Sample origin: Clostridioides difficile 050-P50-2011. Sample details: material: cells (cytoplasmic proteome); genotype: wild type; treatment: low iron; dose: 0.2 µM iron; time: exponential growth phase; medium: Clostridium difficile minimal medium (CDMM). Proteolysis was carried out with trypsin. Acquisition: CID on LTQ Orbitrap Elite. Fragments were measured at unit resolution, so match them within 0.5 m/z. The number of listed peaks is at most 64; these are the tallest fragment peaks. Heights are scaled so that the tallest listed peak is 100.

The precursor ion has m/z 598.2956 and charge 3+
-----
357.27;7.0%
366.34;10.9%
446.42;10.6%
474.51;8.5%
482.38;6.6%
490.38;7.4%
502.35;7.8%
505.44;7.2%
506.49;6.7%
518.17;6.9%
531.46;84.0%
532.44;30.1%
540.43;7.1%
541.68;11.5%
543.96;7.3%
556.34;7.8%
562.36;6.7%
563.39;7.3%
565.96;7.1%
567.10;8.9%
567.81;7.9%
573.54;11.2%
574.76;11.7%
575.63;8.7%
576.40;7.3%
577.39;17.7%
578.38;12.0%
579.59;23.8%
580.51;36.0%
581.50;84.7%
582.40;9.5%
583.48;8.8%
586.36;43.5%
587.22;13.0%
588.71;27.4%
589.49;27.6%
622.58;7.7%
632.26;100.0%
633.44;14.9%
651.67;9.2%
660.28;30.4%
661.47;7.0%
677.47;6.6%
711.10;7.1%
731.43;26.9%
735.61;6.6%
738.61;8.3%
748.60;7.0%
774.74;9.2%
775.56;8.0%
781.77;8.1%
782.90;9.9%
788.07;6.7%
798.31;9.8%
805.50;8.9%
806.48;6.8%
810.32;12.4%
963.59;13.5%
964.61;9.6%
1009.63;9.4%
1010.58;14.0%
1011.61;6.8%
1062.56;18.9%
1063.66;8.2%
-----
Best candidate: NGEM(ox)LVSTDVVTGDLAR (very likely, 90%)
Chemical formula: C73H125N21O29S
Bond coverage: 7 of 16
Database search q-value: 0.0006
Stretches of unproven order: N1-D9, D14-L15
Explained peaks: y6 at 632.26, b11²⁺ at 581.50, y5 at 531.46, b6 or b13²⁺ at 660.28, y5 iso1 at 532.44, y7 at 731.43, b10 at 1062.56, y6 iso1 at 633.44, b9 at 963.59, b16²⁺ at 810.32, y7²⁺ at 366.34, b9 iso1 at 964.61, b15²⁺ at 774.74, y4 at 474.51, b10 iso1 at 1063.66, b9²⁺ at 482.38